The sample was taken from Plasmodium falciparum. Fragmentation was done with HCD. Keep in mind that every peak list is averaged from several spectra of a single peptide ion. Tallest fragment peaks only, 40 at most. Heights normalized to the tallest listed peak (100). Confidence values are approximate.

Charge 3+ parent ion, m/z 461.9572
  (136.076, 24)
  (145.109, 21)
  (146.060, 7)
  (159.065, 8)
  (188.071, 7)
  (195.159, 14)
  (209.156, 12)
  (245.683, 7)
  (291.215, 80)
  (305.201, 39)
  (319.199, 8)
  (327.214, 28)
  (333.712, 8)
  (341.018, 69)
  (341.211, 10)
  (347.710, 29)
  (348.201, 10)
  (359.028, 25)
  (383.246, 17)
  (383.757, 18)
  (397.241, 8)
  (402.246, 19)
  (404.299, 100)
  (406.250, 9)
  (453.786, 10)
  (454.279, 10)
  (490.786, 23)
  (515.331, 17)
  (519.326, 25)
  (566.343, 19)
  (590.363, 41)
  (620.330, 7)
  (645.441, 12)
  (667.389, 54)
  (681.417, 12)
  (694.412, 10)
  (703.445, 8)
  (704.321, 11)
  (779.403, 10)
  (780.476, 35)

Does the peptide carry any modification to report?
Yep: an iTRAQ 4-plex tag on the N-terminus, an iTRAQ 4-plex tag on K1 and an iTRAQ 4-plex tag on K8.

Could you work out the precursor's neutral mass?
From (m/z − 1.00728) × 3 we get 1382.850 Da.

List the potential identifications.
1. (itraq4)-K(itraq4)TYIADIK(itraq4) (very high, 99%)

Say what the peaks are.
- y2, 404.299
- y1, 291.215
- y4, 590.363
- y3, 519.326
- Y immonium, 136.076
- b6++, 490.786
- whole tag, 145.109
- b1++, 209.156
- b3, 681.417
- b3++, 341.211
- y5, 703.445

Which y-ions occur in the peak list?
y1, y2, y3, y4 and y5.

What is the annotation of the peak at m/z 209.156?
The annotation at m/z 209.156 is b1++, which stands for the first residue (K), charge 2+.

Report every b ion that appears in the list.
b1, b3 and b6.